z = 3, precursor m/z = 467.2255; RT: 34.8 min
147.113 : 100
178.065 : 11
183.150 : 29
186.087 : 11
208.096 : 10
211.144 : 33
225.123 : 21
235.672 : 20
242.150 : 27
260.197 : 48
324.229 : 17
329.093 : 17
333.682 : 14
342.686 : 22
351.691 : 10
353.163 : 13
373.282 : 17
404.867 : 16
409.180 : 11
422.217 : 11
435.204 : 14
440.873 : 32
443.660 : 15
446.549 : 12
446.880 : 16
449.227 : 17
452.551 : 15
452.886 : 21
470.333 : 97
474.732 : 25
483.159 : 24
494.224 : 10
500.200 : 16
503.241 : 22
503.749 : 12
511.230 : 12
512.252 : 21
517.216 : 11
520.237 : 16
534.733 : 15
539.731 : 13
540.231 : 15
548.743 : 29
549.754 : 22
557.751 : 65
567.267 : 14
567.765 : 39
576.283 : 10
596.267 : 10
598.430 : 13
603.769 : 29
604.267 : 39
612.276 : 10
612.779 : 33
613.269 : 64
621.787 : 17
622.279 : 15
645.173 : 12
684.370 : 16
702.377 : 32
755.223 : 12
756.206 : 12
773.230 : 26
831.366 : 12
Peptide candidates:
  LQTC(+57.02)C(+57.02)DKPLLK and an aluminium ion in place of three protons (+23.958 Da), position not fixed by the fragments, probability 90%
Organism: Mus musculus
Measured neutral mass: 1398.655 Da
Labelled peaks:
147.113 : 100 = y1
178.065 : 11 = unassigned
183.150 : 29 = unassigned
186.087 : 11 = unassigned
208.096 : 10 = unassigned
211.144 : 33 = unassigned
225.123 : 21 = b2-NH3
235.672 : 20 = y4++
242.150 : 27 = b2
260.197 : 48 = y2
324.229 : 17 = internal PLL
329.093 : 17 = unassigned
333.682 : 14 = unassigned
342.686 : 22 = unassigned
351.691 : 10 = unassigned
353.163 : 13 = y8+++
373.282 : 17 = y3
404.867 : 16 = unassigned
409.180 : 11 = unassigned
422.217 : 11 = unassigned
435.204 : 14 = unassigned
440.873 : 32 = unassigned
443.660 : 15 = unassigned
446.549 : 12 = unassigned
446.880 : 16 = unassigned
449.227 : 17 = y7++
452.551 : 15 = unassigned
452.886 : 21 = unassigned
470.333 : 97 = y4
474.732 : 25 = unassigned
483.159 : 24 = unassigned
494.224 : 10 = unassigned
500.200 : 16 = unassigned
503.241 : 22 = unassigned
503.749 : 12 = unassigned
511.230 : 12 = unassigned
512.252 : 21 = unassigned
517.216 : 11 = unassigned
520.237 : 16 = y8-H2O++
534.733 : 15 = unassigned
539.731 : 13 = unassigned
540.231 : 15 = unassigned
548.743 : 29 = unassigned
549.754 : 22 = unassigned
557.751 : 65 = unassigned
567.267 : 14 = unassigned
567.765 : 39 = unassigned
576.283 : 10 = unassigned
596.267 : 10 = unassigned
598.430 : 13 = y5
603.769 : 29 = unassigned
604.267 : 39 = unassigned
612.276 : 10 = unassigned
612.779 : 33 = unassigned
613.269 : 64 = unassigned
621.787 : 17 = unassigned
622.279 : 15 = unassigned
645.173 : 12 = unassigned
684.370 : 16 = unassigned
702.377 : 32 = unassigned
755.223 : 12 = unassigned
756.206 : 12 = unassigned
773.230 : 26 = unassigned
831.366 : 12 = unassigned

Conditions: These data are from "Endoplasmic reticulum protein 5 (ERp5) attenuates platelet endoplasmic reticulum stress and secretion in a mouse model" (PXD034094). Organism(s): Mus musculus. Recorded for this sample: genotype: wild type; material: platelet releasate; treatment: thrombin 0.5 U/ml; time: 5 min; sex: male. Proteins were cut into peptides with trypsin. Fragment spectra were generated by HCD and measured on Q Exactive HF.